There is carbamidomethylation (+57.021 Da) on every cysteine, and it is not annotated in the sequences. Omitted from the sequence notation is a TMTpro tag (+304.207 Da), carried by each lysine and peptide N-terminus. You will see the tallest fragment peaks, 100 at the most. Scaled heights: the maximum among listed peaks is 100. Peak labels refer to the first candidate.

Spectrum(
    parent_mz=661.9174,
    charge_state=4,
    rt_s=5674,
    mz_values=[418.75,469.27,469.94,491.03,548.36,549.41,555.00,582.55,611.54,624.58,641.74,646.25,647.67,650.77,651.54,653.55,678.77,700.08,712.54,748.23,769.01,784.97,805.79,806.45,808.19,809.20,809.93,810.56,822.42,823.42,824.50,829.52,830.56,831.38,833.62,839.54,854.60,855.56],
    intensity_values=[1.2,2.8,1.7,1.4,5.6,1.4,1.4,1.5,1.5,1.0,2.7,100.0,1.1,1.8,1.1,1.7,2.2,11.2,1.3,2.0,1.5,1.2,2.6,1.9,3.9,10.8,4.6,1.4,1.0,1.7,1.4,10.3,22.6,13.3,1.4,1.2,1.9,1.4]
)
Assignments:
- y_2, 548.36
- b_3(2+), 469.27
- b_10(3+), 700.08
- y_2 M+1, 549.41
Suggested sequence: VKTPEM[+15.9949]IIQKPK, strong, 90%
Modifications: oxidation on M6
Molecular formula: C96[13C]28H214N20[15N]8O30S
Monoisotopic mass: 2643.6504 Da
Mass error: -3.7 ppm
Explained intensity: 9%
Protein: Neuroblast differentiation-associated protein AHNAK (AHNAK, Q09666)
Position in protein: 488-499
Measured neutral mass: 2643.640 Da
Order not shown by the fragments: V1-T3, P4-K10, P11-K12

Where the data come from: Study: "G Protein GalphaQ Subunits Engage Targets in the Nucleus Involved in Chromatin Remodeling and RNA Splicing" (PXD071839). The biological material was derived from Homo sapiens. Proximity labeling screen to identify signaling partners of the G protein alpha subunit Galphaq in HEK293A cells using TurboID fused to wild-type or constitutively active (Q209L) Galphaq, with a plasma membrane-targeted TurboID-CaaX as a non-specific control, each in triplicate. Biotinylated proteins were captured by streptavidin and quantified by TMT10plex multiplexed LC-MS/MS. Sample details: strain: HEK293A; material: cells; extract: streptavidin pulldown of biotinylated proteins; multiplexed conditions: Galphaq(Q209L)-TurboID, Galphaq(wild type)-TurboID, TurboID-CaaX control. Digested with trypsin. Instrument: Orbitrap Fusion; fragmentation: CID. Expect fragment mass errors of up to 0.5 m/z.